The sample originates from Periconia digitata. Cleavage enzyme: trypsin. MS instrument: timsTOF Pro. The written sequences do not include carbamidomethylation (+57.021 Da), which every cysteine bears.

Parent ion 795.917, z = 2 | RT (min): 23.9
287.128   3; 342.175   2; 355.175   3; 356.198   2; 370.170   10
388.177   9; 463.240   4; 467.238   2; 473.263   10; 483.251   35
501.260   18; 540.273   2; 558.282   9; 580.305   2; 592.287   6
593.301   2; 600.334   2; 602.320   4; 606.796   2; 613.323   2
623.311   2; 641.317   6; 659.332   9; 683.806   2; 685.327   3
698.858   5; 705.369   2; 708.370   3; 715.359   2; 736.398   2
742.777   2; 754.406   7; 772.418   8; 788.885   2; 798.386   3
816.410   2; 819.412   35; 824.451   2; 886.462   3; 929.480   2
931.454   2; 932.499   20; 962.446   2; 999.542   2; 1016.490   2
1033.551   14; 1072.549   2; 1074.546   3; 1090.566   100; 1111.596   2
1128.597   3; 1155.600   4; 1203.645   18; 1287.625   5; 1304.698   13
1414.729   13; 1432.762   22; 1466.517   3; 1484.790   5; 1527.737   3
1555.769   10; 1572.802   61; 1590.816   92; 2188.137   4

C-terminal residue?
It is lysine (K).

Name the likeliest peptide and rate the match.
SAQTLGTINLESTQK
Conf.: high

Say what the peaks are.
ion	m/z
y10+	1090.57
precursor+	1590.82
b5-H2O+	483.25
y7+	819.41
y13+	1432.76
y8+	932.50
y11+	1203.65
b5+	501.26
y9+	1033.55
y13-H2O+	1414.73
y12+	1304.70
b4-H2O+	370.17
b6+	558.28
b4+	388.18
b7+	659.33
b8+	772.42
b8-H2O+	754.41
b7-H2O+	641.32
y5+	592.29
y11++	602.32
y4+	463.24
b11+	1128.60
b9+	886.46
y13-NH3++	708.37
b3+	287.13
b6-H2O+	540.27
y10-H2O+	1072.55
y6+	705.37
b10+	999.54

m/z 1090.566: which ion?
The signal at m/z 1090.566 corresponds to y10+, namely the last 10 residues (GTINLESTQK), charge 1+.

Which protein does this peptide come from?
COP9 signalosome complex subunit 4 (PDIGIT_LOCUS2306, A0A9W4XLB5), residues 123 to 137.

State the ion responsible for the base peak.
Identity of m/z 1090.566: y10+ - the last 10 residues (GTINLESTQK), charge 1+.